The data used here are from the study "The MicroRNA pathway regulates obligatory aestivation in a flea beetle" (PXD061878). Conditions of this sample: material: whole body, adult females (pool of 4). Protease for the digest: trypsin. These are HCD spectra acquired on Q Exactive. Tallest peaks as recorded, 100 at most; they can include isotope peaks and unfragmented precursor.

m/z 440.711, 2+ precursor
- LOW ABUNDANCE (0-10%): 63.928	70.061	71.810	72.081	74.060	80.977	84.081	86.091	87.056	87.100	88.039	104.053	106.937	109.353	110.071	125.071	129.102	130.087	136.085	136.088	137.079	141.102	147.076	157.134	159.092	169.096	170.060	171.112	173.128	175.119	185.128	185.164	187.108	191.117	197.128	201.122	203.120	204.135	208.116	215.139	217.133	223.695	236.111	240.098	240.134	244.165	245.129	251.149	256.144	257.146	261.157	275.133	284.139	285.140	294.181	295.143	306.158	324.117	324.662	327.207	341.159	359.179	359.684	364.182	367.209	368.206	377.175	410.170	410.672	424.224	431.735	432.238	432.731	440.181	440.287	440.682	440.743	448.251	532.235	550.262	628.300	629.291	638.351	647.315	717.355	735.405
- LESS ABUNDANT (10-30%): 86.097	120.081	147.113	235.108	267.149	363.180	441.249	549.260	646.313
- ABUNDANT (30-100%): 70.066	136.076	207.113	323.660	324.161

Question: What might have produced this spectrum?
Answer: YAPWGMR
Conf.: firm

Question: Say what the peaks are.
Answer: y1 (175.119); y2 (306.158); y3 (363.180); y4 (549.260); y4++ (275.133); y5 (646.313); y5++ (323.660); y6 (717.355); y6++ (359.179); b2 (235.108); y4-NH3 (532.235); y5-NH3 (629.291); a2 (207.113); int AP-CO (141.102); int AP (169.096); int PW-CO (256.144); int PW (284.139); int PWG (341.159); immonium P (70.066); immonium M (104.053); immonium Y (136.076); immonium W (159.092); immonium Y iso1 (137.079); a2 iso1 (208.116); b2 iso1 (236.111); int PW-CO iso1 (257.146); int PW iso1 (285.140); y5++ iso1 (324.161); y5++ iso2 (324.662); y3 iso1 (364.182); y4 iso1 (550.262); y5 iso1 (647.315)